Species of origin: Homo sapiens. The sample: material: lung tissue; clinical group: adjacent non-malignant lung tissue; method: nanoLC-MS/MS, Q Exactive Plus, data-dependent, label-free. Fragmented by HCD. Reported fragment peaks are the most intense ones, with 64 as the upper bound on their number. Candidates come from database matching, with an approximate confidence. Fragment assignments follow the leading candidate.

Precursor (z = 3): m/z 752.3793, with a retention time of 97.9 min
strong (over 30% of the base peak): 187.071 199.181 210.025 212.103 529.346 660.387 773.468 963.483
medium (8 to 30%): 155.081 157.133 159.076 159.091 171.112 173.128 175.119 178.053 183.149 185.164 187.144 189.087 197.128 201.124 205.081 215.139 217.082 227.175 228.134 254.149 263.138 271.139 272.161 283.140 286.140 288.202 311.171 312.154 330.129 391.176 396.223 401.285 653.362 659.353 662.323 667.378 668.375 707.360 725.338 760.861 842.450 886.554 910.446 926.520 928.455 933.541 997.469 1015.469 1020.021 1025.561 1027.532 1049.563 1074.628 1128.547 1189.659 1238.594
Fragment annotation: 175.119 is y1 +R | 288.202 is y2 +L | 401.285 is y3 +L | 529.346 is y4 +Q | 660.387 is y5 +M | 773.468 is y6 +I | 886.554 is y7 +L | 1074.628 is y9 +ST | 1189.659 is y10 +D | 963.483 is y16(2+) | 1020.021 is y17(2+) +L | 217.082 is b2 +DT | 312.154 is b3-18 | 189.087 is a2
Proposed peptide: DTLNEDSYKDSTLIMQLLR, probability 99%
Modified residues: none; Molecular formula: C96H159N25O35S; Monoisotopic mass: 2254.1151 Da; Share of listed intensity explained: 33%